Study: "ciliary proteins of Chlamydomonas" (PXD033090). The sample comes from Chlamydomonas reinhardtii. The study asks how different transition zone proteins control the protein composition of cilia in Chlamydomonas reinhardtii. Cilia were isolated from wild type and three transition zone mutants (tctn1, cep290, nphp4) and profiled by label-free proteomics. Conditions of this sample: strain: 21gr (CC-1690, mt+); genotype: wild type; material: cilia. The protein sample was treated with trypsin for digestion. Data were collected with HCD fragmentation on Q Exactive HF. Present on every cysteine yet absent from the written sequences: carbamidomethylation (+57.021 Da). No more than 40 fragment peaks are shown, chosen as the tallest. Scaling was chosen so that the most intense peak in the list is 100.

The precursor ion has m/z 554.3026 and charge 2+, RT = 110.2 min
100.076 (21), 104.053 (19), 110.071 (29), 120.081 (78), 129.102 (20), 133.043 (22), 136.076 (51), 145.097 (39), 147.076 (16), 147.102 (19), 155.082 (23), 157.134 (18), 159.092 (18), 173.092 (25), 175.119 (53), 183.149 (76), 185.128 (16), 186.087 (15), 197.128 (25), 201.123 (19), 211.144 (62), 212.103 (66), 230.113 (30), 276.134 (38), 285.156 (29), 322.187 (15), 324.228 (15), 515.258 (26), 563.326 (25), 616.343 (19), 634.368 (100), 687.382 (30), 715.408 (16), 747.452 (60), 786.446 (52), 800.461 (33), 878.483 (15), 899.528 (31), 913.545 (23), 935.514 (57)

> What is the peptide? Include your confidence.
ATGMIAQLFR
Reliability: 99%

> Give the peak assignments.
y5+ 634.368, immonium F 120.081, b3-H2O+ 212.103, y6+ 747.452, y8+ 935.514, y1+ 175.119, a2+ 145.097, b3+ 230.113, b2+ 173.092, y4+ 563.326, b2-H2O+ 155.082, immonium M 104.053, internal-IA-CO 157.134, internal-IA 185.128, y2+ 322.187, y7+ 878.483

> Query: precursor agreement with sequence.
The calculated m/z comes out at 554.3026, for an error of 0.0 ppm.

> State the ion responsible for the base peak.
The signal at m/z 634.368 corresponds to y5+, namely the last 5 residues (AQLFR), charge 1+.

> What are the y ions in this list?
y1, y2, y4, y5, y6, y7 and y8.